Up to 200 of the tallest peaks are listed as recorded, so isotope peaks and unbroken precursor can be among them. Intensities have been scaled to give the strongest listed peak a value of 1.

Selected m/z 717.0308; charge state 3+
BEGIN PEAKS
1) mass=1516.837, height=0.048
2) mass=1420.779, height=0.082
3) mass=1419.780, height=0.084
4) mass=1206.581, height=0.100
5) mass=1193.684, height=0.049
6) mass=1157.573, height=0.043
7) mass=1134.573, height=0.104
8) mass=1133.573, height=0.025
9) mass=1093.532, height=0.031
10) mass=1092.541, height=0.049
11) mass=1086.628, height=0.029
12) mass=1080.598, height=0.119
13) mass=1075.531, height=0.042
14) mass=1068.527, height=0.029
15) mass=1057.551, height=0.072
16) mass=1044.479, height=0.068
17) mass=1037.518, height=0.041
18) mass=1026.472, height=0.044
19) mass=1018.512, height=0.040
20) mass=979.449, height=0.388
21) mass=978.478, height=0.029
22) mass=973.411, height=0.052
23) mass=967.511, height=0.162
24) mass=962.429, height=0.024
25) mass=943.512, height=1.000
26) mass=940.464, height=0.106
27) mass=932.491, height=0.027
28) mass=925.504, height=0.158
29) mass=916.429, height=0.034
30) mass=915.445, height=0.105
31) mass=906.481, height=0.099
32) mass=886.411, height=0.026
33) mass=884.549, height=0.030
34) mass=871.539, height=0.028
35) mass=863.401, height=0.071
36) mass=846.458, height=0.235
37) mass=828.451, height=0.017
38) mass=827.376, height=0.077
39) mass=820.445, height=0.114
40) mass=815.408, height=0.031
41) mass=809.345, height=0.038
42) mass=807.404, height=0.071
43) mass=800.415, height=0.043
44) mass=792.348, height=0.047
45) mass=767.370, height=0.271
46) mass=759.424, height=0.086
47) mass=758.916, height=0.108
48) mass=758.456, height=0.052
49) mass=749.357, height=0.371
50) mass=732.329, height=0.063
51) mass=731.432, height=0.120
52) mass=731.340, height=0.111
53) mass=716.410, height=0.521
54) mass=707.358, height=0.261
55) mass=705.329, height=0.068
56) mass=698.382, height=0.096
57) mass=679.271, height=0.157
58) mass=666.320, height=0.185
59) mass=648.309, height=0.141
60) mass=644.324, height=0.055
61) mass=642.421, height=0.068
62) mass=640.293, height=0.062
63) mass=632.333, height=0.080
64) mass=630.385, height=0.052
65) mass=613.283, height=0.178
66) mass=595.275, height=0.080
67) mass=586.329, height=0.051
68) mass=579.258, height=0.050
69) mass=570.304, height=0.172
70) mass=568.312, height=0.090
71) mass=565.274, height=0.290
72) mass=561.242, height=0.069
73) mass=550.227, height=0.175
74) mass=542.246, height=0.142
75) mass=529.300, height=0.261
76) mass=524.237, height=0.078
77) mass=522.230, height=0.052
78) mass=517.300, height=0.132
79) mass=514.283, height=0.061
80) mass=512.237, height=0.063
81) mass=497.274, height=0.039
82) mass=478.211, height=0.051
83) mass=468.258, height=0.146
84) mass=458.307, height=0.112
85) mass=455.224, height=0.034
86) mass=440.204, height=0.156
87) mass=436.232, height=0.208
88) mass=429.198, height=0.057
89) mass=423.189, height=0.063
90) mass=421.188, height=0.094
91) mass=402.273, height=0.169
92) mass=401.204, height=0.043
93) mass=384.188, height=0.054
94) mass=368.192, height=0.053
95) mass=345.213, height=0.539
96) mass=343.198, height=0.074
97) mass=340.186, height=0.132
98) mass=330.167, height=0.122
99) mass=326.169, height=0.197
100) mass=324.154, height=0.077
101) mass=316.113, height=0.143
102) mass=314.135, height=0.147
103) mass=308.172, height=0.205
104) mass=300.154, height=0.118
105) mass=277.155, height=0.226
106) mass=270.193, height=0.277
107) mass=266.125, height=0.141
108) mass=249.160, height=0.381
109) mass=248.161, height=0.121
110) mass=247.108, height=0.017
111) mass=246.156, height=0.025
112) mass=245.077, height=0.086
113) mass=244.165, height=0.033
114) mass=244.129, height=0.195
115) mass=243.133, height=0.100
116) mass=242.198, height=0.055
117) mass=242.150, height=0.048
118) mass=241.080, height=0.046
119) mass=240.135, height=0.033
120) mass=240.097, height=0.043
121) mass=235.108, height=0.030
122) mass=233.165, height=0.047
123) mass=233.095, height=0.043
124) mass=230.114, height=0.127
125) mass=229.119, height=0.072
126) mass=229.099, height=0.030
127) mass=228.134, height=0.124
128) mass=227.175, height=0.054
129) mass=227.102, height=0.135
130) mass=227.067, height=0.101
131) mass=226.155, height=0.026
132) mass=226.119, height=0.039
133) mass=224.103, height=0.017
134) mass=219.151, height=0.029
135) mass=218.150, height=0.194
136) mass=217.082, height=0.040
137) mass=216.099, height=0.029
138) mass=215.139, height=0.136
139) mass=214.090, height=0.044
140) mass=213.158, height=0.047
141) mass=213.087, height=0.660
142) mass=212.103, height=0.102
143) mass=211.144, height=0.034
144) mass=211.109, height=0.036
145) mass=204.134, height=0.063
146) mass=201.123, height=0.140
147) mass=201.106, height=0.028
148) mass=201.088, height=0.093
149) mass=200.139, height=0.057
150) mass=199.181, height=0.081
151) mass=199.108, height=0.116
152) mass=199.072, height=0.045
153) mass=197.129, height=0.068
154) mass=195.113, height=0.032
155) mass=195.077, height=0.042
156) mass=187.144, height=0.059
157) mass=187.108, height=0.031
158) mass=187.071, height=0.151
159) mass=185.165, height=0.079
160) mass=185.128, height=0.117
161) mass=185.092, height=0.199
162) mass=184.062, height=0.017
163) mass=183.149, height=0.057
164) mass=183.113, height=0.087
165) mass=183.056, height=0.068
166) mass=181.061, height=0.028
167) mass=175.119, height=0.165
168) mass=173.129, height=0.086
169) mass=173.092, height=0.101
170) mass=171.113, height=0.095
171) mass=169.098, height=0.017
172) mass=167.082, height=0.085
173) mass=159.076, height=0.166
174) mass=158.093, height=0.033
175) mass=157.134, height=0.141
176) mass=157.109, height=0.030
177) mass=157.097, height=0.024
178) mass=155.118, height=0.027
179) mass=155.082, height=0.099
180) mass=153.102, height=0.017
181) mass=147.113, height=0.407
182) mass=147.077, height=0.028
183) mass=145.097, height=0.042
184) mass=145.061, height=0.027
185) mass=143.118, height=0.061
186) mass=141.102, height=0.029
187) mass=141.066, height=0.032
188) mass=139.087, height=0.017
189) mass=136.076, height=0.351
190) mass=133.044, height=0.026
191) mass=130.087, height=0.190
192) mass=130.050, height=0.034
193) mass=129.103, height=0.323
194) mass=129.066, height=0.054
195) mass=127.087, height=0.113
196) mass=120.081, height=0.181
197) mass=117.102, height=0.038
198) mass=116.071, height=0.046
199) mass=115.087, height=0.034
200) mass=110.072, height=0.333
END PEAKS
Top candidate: AVHQETTPDLNPDTLDALAK (0.99)
PTMs: none
Molecular formula: C92H149N25O34
Precursor error: +0.3 ppm
Cleavages seen: 16 of 19
Observed mass: 2148.071 Da
Cleavage: one end was not made by the enzyme
Order not fixed by the main ion series: A1-V2, P8-D9, A17-L18
Explained peaks:
110.07: imm(H)
129.10: y1-H2O
130.09: y1-NH3
143.12: a2
147.11: y1
153.10: b2-H2O
171.11: b2
200.14: y2-H2O
201.12: y2-NH3
218.15: y2
219.15: y2 isotope
300.15: internal TTP
308.17: b3
314.14: internal TPD
326.17: internal PDL
330.17: internal DTL
384.19: b7++
401.20: internal TLDA
402.27: y4
429.20: internal ETTP
436.23: b4
517.30: y5
542.25: internal PDTLD
565.27: b5
595.28: b11-NH3++
613.28: internal PDTLDA
630.39: y6
648.31: b6-H2O
666.32: b6
731.43: y7
749.36: b7-H2O
767.37: b7
828.45: y8-H2O
846.46: y8
925.50: y9-H2O
943.51: y9
962.43: b9-NH3
979.45: b9
1057.55: y10
1092.54: b10
1206.58: b11

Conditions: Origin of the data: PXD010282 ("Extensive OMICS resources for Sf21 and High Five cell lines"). Species listed for the study: Spodoptera frugiperda and Trichoplusia ni. Sample conditions: strain: Sf21; material: cells; extract: tryptic peptides, high pH reversed-phase prefractionated; method: MaxQuant Andromeda peak list, HCD FTMS. The protease here was trypsin. Multiply charged fragments may be listed at their singly charged m/z, since the data were charge-deconvoluted.